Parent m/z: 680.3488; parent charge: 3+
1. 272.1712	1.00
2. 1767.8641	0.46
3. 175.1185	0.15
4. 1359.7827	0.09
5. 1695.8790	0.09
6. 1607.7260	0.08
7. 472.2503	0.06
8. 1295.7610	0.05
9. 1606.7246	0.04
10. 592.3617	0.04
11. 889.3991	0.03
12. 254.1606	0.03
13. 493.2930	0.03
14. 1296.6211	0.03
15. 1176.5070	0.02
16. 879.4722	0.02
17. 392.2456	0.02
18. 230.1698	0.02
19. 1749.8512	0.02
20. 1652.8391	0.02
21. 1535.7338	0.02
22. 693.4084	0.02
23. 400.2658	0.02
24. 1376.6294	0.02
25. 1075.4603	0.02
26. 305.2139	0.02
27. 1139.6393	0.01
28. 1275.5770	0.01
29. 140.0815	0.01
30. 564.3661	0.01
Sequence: (tmtpro)-STVTGESGSADTVRDPR
Probability: 99%
Could also be: none in contention
Elemental formula: C76[13C]7H140N24[15N]2O33; Mass error: -0.3 ppm; Intensity explained: 78%; Protein match: Catalase (Cat, P24270); Location: 114-130; Species: Mus musculus; Termini: one end was not made by the enzyme; Residues whose order the peaks leave open: G5-E6, S7-D11, T12-R14
Ion assignments:
y1: 175.12
y2: 272.17
b1: 392.25
b2: 493.29
b3: 592.36
b4: 693.41
b6: 879.47
b11: 1296.62
b14: 1652.84
b15: 1767.86
y2-H2O: 254.16
b15-H2O: 1749.85
a3: 564.37
int DTVR: 472.25
cleaved tag: 305.21

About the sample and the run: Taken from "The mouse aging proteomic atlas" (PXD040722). organism=Mus musculus. Experimental condition: strain: C57BL/6J; genotype: wild type; mixed in run: ages 6, 15, 24 and 30 months. Proteins were proteolysed with trypsin. Analysis was carried out on Orbitrap Fusion Lumos.